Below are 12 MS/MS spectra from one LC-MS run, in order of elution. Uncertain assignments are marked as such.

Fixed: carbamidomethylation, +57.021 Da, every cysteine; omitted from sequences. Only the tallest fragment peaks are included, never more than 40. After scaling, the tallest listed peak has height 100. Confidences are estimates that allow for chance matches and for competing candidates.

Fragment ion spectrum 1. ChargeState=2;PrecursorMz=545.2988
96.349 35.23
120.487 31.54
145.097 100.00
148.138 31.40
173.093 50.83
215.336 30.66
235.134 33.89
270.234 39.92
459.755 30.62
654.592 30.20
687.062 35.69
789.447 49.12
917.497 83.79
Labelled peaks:
| m/z | ion |
|---|---|
| 789.447 | y7+ |
| 917.497 | y9+ |
| 173.093 | b2+ |
| 145.097 | a2+ |
Likeliest peptide: TAGASNEAIKK - 60%

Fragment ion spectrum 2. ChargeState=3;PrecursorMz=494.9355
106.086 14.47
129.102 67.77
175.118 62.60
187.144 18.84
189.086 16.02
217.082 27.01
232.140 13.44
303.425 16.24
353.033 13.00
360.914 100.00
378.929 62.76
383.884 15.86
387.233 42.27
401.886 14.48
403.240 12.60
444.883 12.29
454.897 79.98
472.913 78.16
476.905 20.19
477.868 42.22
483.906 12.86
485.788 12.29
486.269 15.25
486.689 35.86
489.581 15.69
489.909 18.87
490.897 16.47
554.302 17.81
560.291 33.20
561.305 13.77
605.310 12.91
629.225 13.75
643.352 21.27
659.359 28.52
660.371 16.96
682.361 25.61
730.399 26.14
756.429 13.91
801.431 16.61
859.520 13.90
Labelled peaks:
| m/z | ion |
|---|---|
| 175.118 | y1+ |
| 560.291 | y4+ |
| 659.359 | y5+ |
| 730.399 | y6+ |
| 801.431 | y7+ |
| 554.302 | b6+ |
| 682.361 | b7+ |
| 605.310 | y12-H2O++ |
Likeliest peptide: RVSPGGQAAVTHFR - 90%
Precursor mass error: -0.3 ppm
Backbone bonds with an ion: 6 of 13
From protein: Pseudouridine synthase (BATR1942_02200, A0ABM5LU86)
Location: 200-213

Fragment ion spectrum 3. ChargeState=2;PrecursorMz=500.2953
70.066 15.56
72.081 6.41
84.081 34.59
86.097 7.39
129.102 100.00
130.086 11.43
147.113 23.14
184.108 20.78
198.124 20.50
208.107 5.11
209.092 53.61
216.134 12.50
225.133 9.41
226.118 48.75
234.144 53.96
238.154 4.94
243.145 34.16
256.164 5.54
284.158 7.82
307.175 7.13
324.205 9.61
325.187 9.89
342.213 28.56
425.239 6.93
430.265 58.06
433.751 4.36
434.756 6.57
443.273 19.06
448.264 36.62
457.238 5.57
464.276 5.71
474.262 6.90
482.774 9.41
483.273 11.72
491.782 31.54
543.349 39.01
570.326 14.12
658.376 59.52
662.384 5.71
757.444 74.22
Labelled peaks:
| m/z | ion |
|---|---|
| 147.113 | y1+ |
| 234.144 | y2+ |
| 430.265 | y4+ |
| 543.349 | y5+ |
| 658.376 | y6+ |
| 757.444 | y7+ |
| 443.273 | y8++ |
| 243.145 | b2+ |
| 342.213 | b3+ |
| 457.238 | b4+ |
| 570.326 | b5+ |
| 129.102 | y1-H2O+ |
| 130.086 | y1-NH3+ |
| 216.134 | y2-H2O+ |
| 434.756 | y8-NH3++ |
| 225.133 | b2-H2O+ |
| 226.118 | b2-NH3+ |
| 324.205 | b3-H2O+ |
| 325.187 | b3-NH3+ |
| 491.782 | precursor-NH3++ |
| 284.158 | PVS internal |
| 425.239 | VDLP internal |
| 70.066 | immonium P |
| 72.081 | immonium V |
| 84.081 | immonium K-NH3 |
| 86.097 | immonium L/I |
Likeliest peptide: NKVDLPVSK - 99%
Precursor mass error: +0.0 ppm
Backbone bonds with an ion: 7 of 8
From protein: 3-hydroxyisobutyrate dehydrogenase (BATR1942_02815, A0ABM5LUM6)
Location: 253-261

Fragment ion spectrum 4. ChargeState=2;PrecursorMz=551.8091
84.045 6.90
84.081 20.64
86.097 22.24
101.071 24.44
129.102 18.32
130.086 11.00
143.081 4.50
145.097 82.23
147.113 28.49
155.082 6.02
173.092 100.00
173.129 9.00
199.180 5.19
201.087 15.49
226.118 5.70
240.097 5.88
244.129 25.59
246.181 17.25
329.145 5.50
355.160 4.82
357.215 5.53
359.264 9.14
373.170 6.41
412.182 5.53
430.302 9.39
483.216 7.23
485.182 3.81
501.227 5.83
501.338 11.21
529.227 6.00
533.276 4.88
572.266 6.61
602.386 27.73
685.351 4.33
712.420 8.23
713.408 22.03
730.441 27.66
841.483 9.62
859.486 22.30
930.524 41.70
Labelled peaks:
| m/z | ion |
|---|---|
| 147.113 | y1+ |
| 246.181 | y2+ |
| 359.264 | y3+ |
| 430.302 | y4+ |
| 501.338 | y5+ |
| 602.386 | y6+ |
| 730.441 | y7+ |
| 859.486 | y8+ |
| 930.524 | y9+ |
| 173.092 | b2+ |
| 244.129 | b3+ |
| 373.170 | b4+ |
| 501.227 | b5+ |
| 129.102 | y1-H2O+ |
| 130.086 | y1-NH3+ |
| 357.215 | y7-NH3++ |
| 841.483 | y8-H2O+ |
| 155.082 | b2-H2O+ |
| 226.118 | b3-H2O+ |
| 355.160 | b4-H2O+ |
| 483.216 | b5-H2O+ |
| 145.097 | a2+ |
| 143.081 | AA internal |
| 201.087 | AE internal |
| 329.145 | AEQ internal |
| 84.045 | immonium E-H2O |
| 84.081 | immonium K-NH3 |
| 86.097 | immonium L/I |
| 101.071 | immonium Q |
Likeliest peptide: TAAEQTAAIVK - 99%
Precursor mass error: +0.6 ppm
Backbone bonds with an ion: 9 of 10
From protein: cysteine desulfurase (BATR1942_11480, A0ABN3ZG14)
Location: 366-376

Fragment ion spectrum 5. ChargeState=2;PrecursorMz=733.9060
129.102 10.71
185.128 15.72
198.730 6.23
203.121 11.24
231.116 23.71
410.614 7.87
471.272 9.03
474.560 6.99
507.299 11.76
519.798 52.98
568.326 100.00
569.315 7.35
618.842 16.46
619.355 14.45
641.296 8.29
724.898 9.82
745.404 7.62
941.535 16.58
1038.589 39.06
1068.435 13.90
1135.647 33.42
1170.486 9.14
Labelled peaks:
| m/z | ion |
|---|---|
| 941.535 | y8+ |
| 471.272 | y8++ |
| 1038.589 | y9+ |
| 519.798 | y9++ |
| 1135.647 | y10+ |
| 568.326 | y10++ |
| 618.842 | y11++ |
| 231.116 | b2+ |
| 203.121 | a2+ |
| 724.898 | precursor-H2O++ |
| 185.128 | AL internal |
Likeliest peptide: VMTPPPVKEEALR - 90%
Precursor mass error: +0.8 ppm
Backbone bonds with an ion: 4 of 12
From protein: Methionyl-tRNA formyltransferase (fmt, A0ABM5LW81)
Location: 43-55

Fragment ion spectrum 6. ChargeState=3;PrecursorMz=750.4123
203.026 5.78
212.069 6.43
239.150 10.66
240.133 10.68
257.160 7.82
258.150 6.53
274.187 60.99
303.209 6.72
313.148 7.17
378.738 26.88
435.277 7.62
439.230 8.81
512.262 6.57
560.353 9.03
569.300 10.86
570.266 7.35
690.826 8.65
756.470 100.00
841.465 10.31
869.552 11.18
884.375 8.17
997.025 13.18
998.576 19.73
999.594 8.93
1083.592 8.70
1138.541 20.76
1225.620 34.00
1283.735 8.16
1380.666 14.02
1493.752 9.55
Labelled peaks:
| m/z | ion |
|---|---|
| 303.209 | y2+ |
| 560.353 | y5+ |
| 756.470 | y7+ |
| 378.738 | y7++ |
| 869.552 | y8+ |
| 435.277 | y8++ |
| 1283.735 | y12+ |
| 997.025 | y20++ |
| 257.160 | b2+ |
| 569.300 | b5+ |
| 512.262 | b11++ |
| 1138.541 | b12+ |
| 1380.666 | b14+ |
| 1493.752 | b15+ |
| 239.150 | b2-H2O+ |
| 240.133 | b2-NH3+ |
| 439.230 | b9-H2O++ |
| 313.148 | QPS internal |
Likeliest peptide: KQPSQPASAAGDIEIPVTGVRK - 90%
Precursor mass error: -1.1 ppm
Backbone bonds with an ion: 9 of 21
From protein: Dihydrolipoamide acetyltransferase component of pyruvate dehydrogenase complex (BATR1942_10320, A0ABM5LYI3)
Location: 179-200

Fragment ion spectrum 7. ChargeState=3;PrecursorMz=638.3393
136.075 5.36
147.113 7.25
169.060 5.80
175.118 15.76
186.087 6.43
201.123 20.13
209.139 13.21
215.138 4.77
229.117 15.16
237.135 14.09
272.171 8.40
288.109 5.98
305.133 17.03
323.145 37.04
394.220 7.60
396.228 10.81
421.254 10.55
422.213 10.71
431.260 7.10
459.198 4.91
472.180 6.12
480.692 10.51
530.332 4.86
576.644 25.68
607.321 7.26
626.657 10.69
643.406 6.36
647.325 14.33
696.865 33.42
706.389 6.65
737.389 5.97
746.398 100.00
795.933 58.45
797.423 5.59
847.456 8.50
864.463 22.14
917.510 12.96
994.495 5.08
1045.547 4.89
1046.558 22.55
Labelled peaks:
| m/z | ion |
|---|---|
| 175.118 | y1+ |
| 421.254 | y3+ |
| 396.228 | y6++ |
| 647.325 | y11++ |
| 696.865 | y12++ |
| 746.398 | y13++ |
| 795.933 | y14++ |
| 864.463 | y15++ |
| 576.644 | y15+++ |
| 186.087 | b2+ |
| 323.145 | b3+ |
| 422.213 | b4+ |
| 737.389 | y13-H2O++ |
| 169.060 | b2-NH3+ |
| 305.133 | b3-H2O+ |
| 394.220 | a4+ |
| 201.123 | EV-CO internal |
| 209.139 | HV-CO internal |
| 229.117 | EV internal |
| 237.135 | HV internal |
Likeliest peptide: GQHVVVNASTEVRDFVR - 99%
Precursor mass error: +2.4 ppm
Backbone bonds with an ion: 8 of 16
From protein: Aminopeptidase (BATR1942_04990, A0ABM5LW09)
Location: 25-41

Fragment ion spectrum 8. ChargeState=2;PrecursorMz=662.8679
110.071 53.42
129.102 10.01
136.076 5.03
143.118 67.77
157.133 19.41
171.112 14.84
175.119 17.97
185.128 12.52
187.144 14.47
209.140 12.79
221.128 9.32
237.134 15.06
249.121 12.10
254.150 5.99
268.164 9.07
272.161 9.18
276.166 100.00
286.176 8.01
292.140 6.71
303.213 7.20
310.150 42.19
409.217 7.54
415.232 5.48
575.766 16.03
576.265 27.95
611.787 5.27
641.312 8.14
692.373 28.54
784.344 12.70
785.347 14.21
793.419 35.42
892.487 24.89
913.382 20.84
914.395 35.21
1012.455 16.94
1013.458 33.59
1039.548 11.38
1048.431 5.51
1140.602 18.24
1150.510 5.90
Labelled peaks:
| m/z | ion |
|---|---|
| 175.119 | y1+ |
| 303.213 | y2+ |
| 692.373 | y5+ |
| 793.419 | y6+ |
| 892.487 | y7+ |
| 1039.548 | y8+ |
| 1140.602 | y9+ |
| 185.128 | b2+ |
| 286.176 | b3+ |
| 268.164 | b3-H2O+ |
| 415.232 | b4-H2O+ |
| 157.133 | a2+ |
| 136.076 | immonium Y |
Likeliest peptide: AITFVTPYEKR - 99%
Precursor mass error: +1.9 ppm
Backbone bonds with an ion: 7 of 10
From protein: ATP-dependent RNA helicase DbpA (dbpA, A0ABN3ZFV8)
Location: 342-352

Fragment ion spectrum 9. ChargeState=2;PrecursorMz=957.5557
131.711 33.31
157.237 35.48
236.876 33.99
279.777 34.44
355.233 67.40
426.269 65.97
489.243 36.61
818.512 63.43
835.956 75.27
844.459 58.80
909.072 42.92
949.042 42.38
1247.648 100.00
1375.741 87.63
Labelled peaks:
| m/z | ion |
|---|---|
| 818.512 | y7+ |
| 1247.648 | y11+ |
| 1375.741 | y12+ |
| 844.459 | y15++ |
| 355.233 | b3+ |
| 426.269 | b4+ |
| 835.956 | y15-NH3++ |
| 949.042 | precursor-NH3++ |
Likeliest peptide: IIQALKDQADKITLTSR - 90%
Precursor mass error: +1.2 ppm
Backbone bonds with an ion: 6 of 16
From protein: Ornithine aminotransferase (rocD, A0ABM5M3F8)
Location: 64-80

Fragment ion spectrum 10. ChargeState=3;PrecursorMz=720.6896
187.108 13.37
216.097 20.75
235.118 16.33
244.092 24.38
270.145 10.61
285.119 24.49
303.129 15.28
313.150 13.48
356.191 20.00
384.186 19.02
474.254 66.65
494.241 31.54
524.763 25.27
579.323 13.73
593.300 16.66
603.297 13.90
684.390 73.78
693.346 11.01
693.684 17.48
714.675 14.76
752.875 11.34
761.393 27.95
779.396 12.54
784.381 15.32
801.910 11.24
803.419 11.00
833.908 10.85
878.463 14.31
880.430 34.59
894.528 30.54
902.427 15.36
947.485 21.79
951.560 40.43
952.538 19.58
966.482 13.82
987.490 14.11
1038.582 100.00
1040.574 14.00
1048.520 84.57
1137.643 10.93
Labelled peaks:
| m/z | ion |
|---|---|
| 579.323 | y4+ |
| 880.430 | y6+ |
| 1048.520 | y8+ |
| 524.763 | y8++ |
| 784.381 | y13++ |
| 833.908 | y14++ |
| 244.092 | b2+ |
| 593.300 | b5+ |
| 779.396 | b7+ |
| 878.463 | b8+ |
| 801.910 | y14-CH4SO++ |
| 761.393 | b7-H2O+ |
| 947.485 | b9-H2O+ |
| 474.254 | b9-H2O++ |
| 216.097 | a2+ |
| 187.108 | VS internal |
Likeliest peptide: ENIHVSVVSM[Oxidation]PAWDRFEK - 90%
Precursor mass error: -0.0 ppm
Backbone bonds with an ion: 8 of 17
From protein: Transketolase (BATR1942_06975, A0ABM5LWU4)
Location: 576-593
Probably co-isolated: SGASVSGPIPLPTEK, charge 2, m/z 720.39; its peaks: b4+ 303.129, y6+ 684.390, y8+ 894.528, y10+ 1038.582, y11+ 1137.643

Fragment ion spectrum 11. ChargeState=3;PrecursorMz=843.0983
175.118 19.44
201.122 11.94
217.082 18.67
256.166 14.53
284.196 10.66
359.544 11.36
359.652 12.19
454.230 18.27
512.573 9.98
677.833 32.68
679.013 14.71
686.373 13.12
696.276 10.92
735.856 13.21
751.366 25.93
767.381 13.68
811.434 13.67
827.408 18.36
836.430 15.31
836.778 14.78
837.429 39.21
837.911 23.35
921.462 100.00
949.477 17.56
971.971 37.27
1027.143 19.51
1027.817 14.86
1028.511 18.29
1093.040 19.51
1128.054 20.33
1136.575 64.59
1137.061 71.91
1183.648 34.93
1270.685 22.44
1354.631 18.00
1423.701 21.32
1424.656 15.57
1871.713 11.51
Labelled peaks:
| m/z | ion |
|---|---|
| 1423.701 | y13+ |
| 837.429 | y15++ |
| 921.462 | y17++ |
| 971.971 | y18++ |
| 1028.511 | y19++ |
| 1093.040 | y20++ |
| 1136.575 | y21++ |
| 256.166 | b3+ |
| 686.373 | b7+ |
| 767.381 | b16++ |
| 1128.054 | y21-NH3++ |
| 454.230 | b5-H2O+ |
| 201.122 | IS internal |
| 217.082 | SE internal |
Likeliest peptide: AAISELTPAHLGDDAASNVRDLYK - 90%
Precursor mass error: +0.6 ppm
Backbone bonds with an ion: 8 of 23
From protein: 4-deoxy-L-threo-5-hexosulose-uronate ketol-isomerase (kduI, A0ABM5LXV4)
Location: 139-162

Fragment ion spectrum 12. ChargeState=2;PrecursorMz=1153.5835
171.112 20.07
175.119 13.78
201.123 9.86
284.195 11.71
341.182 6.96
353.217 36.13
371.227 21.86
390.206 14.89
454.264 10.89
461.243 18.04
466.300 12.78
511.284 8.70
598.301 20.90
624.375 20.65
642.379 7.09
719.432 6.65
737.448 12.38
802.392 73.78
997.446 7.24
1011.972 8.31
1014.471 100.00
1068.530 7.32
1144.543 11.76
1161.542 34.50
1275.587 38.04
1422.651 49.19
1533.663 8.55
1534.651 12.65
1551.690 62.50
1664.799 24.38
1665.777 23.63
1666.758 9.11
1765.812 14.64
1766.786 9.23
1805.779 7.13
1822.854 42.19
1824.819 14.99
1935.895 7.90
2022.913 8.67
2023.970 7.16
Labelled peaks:
| m/z | ion |
|---|---|
| 175.119 | y1+ |
| 390.206 | y3+ |
| 461.243 | y4+ |
| 598.301 | y5+ |
| 802.392 | y7+ |
| 1014.471 | y9+ |
| 1161.542 | y10+ |
| 1275.587 | y11+ |
| 1422.651 | y12+ |
| 1551.690 | y13+ |
| 1664.799 | y14+ |
| 1765.812 | y15+ |
| 1822.854 | y16+ |
| 1011.972 | y18++ |
| 1068.530 | y19++ |
| 171.112 | b2+ |
| 284.195 | b3+ |
| 371.227 | b4+ |
| 642.379 | b7+ |
| 997.446 | y9-NH3+ |
| 1533.663 | y13-H2O+ |
| 1534.651 | y13-NH3+ |
| 353.217 | b4-H2O+ |
| 466.300 | b5-H2O+ |
| 624.375 | b7-H2O+ |
| 737.448 | b8-H2O+ |
| 201.123 | LS internal |
Likeliest peptide: AVLSLGTIEFNFPDGFHANTR - 99%
Precursor mass error: +1.4 ppm
Backbone bonds with an ion: 16 of 20
From protein: Member of the processed secretome (BATR1942_16815, A0ABM5M2I9)
Location: 58-78

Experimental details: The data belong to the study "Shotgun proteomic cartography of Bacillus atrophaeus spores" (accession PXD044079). Organism: Bacillus atrophaeus ATCC 9372. Recorded for this sample: strain: ATCC 9372; material: spores; extract: SDS-PAGE single band, trypsin digest. Peptides were produced with trypsin as the protease. Recorded on Q Exactive HF.